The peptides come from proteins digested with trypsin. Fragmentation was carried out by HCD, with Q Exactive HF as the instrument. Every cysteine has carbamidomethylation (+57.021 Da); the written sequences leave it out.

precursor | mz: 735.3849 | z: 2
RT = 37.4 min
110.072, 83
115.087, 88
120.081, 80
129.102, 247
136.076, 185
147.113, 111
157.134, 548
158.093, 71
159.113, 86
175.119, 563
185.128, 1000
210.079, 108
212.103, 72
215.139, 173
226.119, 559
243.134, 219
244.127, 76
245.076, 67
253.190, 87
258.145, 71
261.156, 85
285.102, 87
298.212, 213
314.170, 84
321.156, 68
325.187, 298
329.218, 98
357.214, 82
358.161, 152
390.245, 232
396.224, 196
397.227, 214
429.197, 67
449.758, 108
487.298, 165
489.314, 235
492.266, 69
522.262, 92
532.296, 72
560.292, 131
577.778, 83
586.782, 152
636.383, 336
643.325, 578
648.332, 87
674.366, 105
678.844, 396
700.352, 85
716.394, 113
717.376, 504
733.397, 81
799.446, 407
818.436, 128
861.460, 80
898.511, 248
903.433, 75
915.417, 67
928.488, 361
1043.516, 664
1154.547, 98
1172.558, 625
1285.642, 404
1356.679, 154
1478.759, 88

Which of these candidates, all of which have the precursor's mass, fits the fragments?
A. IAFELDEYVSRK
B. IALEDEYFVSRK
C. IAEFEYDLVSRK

Candidate B.

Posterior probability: 99%
Fragment assignments: 185.128: b2, 1043.516: y8, 1172.558: y9, 643.325: y10^2, 157.134: a2, 799.446: y6, 1285.642: y10, 678.844: y11^2, 928.488: y7, 636.383: y5, 129.102: y1-18, 489.314: y4, 390.245: y3, 243.134: int(LE), 298.212: b3, 136.076: imm Y, 215.139: int(LE-28), 1356.679: y11, 586.782: y9^2, 358.161: int(LED), 147.113: y1, 1154.547: y9-18, 522.262: y8^2, 314.170: int(ALE), 577.778: y9-18^2, 120.081: imm F, 429.197: int(ALED), 245.076: int(ED)